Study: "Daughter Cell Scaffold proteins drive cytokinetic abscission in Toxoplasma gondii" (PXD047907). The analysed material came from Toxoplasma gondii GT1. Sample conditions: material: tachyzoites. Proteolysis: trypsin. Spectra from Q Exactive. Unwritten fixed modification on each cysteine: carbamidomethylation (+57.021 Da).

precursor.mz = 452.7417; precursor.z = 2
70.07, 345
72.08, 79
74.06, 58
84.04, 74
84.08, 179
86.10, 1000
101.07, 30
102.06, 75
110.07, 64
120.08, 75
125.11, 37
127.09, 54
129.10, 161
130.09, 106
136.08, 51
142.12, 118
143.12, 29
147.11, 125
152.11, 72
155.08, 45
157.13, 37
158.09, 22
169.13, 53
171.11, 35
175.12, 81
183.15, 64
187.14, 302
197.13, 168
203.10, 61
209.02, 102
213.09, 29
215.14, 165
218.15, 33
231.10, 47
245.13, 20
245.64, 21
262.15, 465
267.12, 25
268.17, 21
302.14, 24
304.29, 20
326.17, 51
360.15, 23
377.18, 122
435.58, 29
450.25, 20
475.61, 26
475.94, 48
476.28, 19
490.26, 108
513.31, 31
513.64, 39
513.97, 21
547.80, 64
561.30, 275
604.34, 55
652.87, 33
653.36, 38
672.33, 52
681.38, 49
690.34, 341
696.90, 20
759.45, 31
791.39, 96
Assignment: LTEAIDSR [very strong]
Mods: none
Precursor mass error: +3.0 ppm
Matched intensity: 60%
Species: Toxoplasma gondii
Observed mass: 903.469 Da
Order not shown by the fragments: none
Fragment assignments: y1 +R 175.12; y2 +S 262.15; y3 +D 377.18; y4 +I 490.26; y4^2+ 245.64; y5 +A 561.30; y6 +E 690.34; y7 +T 791.39; b2 +LT 215.14; y1-NH3 158.09; y2-NH3 245.13; y3-NH3 360.15; y6-H2O 672.33; b2-H2O 197.13; b3-H2O 326.17; a2 187.14; internal-TE-CO 203.10; internal-TE-H2O 213.09; internal-TE 231.10; internal-TEA 302.14; immonium T 74.06; immonium E-H2O 84.04; immonium L/I 86.10; immonium E 102.06